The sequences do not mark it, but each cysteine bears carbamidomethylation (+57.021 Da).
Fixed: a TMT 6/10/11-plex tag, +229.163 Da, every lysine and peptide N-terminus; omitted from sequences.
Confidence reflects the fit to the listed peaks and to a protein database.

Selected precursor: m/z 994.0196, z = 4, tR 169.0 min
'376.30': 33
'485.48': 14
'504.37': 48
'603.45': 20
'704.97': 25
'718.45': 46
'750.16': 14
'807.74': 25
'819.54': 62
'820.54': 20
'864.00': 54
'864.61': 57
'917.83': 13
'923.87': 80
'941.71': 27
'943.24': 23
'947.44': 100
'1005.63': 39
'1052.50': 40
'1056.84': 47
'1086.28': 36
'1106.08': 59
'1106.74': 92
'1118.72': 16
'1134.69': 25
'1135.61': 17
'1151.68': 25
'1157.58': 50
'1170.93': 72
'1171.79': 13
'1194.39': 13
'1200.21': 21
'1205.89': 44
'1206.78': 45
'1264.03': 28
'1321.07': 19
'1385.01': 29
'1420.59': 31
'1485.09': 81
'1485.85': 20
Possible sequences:
  LKPGDWSQQDIGTNLVEADNQAEWTDVQK (very high)
Formula: C166[13C]12H277N42[15N]3O57; Calculated mass: 3972.0474 Da; Mass error: +0.5 ppm; Bonds covered: 18 of 28; Protein: tRNA (guanosine(18)-2'-O)-methyltransferase TARBP1 (TARBP1, Q13395); Location: 1404-1432; Precursor neutral mass: 3972.049 Da; Stretches of unproven order: L1-D5, W6-Q9, G12-T13, N14-L15, A18-D19
Identified fragments:
'376.30': 33 (y1)
'485.48': 14 (b5^2+)
'504.37': 48 (y2)
'603.45': 20 (y3)
'704.97': 25 (unknown)
'718.45': 46 (y4)
'750.16': 14 (b9^2+)
'807.74': 25 (b10^2+)
'819.54': 62 (y5)
'820.54': 20 (y5 isotope)
'864.00': 54 (b11^2+)
'864.61': 57 (unknown)
'917.83': 13 (unknown)
'923.87': 80 (unknown)
'941.71': 27 (a5)
'943.24': 23 (b13^2+)
'947.44': 100 (unknown)
'1005.63': 39 (y6)
'1052.50': 40 (unknown)
'1056.84': 47 (b15^2+)
'1086.28': 36 (unknown)
'1106.08': 59 (b16^2+)
'1106.74': 92 (unknown)
'1118.72': 16 (unknown)
'1134.69': 25 (y7)
'1135.61': 17 (y7 isotope)
'1151.68': 25 (unknown)
'1157.58': 50 (unknown)
'1170.93': 72 (b17^2+)
'1171.79': 13 (unknown)
'1194.39': 13 (unknown)
'1200.21': 21 (unknown)
'1205.89': 44 (y8 or b18^2+)
'1206.78': 45 (unknown)
'1264.03': 28 (b19^2+)
'1321.07': 19 (b20^2+)
'1385.01': 29 (b21^2+)
'1420.59': 31 (b22^2+)
'1485.09': 81 (b23^2+)
'1485.85': 20 (unknown)

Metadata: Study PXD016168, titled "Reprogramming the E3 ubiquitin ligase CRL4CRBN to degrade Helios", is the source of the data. Organism(s): Homo sapiens. Experimental condition: run type: fraction series; strain: Jurkat; material: cells; health: T-cell acute lymphoblastic leukemia cell line; time: 4 hours; tmt channels: vehicle (DMSO) x3, ALV1 1 µM, ALV2 1 µM; fraction: 8. Proteolysis was carried out with trypsin. Which instrument and fragmentation? Orbitrap Fusion Lumos and CID. Fragment m/z values are accurate only to about 0.5.